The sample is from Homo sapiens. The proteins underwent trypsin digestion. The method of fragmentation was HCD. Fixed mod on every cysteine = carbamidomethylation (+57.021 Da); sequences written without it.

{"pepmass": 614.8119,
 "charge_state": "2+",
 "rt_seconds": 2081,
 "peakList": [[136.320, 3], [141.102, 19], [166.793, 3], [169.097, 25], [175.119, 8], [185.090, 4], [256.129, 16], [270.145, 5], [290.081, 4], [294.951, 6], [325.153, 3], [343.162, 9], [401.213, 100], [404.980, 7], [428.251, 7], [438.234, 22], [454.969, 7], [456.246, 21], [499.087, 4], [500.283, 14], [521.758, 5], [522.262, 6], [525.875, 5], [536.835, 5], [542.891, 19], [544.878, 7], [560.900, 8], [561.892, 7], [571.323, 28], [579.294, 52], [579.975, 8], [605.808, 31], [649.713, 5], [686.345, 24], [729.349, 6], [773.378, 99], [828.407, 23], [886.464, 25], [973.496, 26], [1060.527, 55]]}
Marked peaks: 175.119: y1 +R | 401.213: y3 +PQ[Deamidated] | 500.283: y4 +V | 571.323: y5 +A | 686.345: y6 +D | 773.378: y7 +S | 886.464: y8 +L | 973.496: y9 +S | 1060.527: y10 +S | 579.294: y11^2 +P | 169.097: b2 +AP | 256.129: b3 +S | 343.162: b4 +S | 456.246: b5 +L | 729.349: b8 +SDA | 828.407: b9 +V | 521.758: y10-H2O^2 | 325.153: b4-H2O | 438.234: b5-H2O | 141.102: a2 | 428.251: a5 | 605.808: p-H2O^2 | 522.262: y10-H2O^2+i
Peptide: APSSLSDAVPQ[Deamidated]R
Confidence: 99%
Runners-up: nothing close
Mods: deamidation on Q11; Precursor error: -0.2 ppm; Backbone bonds with an ion: 10 of 11; Protein match: SURP and G-patch domain-containing protein 2 (SUGP2, Q8IX01); Measured neutral mass: 1227.609 Da